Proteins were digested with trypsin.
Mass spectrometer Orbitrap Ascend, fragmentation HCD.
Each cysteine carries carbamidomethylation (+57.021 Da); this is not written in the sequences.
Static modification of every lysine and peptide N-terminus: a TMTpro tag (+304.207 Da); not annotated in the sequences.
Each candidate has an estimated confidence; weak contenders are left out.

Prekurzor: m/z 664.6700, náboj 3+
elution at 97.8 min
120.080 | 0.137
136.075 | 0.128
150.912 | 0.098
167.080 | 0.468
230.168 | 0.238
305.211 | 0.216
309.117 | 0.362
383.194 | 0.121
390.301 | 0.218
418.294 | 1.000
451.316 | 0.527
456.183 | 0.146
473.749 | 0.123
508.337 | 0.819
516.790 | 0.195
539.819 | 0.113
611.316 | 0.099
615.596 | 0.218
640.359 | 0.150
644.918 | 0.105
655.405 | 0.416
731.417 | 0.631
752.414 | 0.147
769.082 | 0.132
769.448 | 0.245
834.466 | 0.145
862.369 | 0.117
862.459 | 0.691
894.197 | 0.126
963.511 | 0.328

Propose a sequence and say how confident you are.
  IPSEMPS(ph)PNFGK (99%)

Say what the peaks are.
{"y1": 451.316, "y2": 508.337, "y3": 655.405, "y4": 769.448, "b1": 418.294, "b4": 731.417, "b5": 862.459, "y4-NH3": 752.414, "y7-H3PO4(2+)": 516.790, "a1": 390.301, "a5": 834.466, "immonium F": 120.080, "intact tag": 305.211}

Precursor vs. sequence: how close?
Error in ppm: -10.2 (calculated m/z 664.6768).

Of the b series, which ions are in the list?
b1, b4 and b5.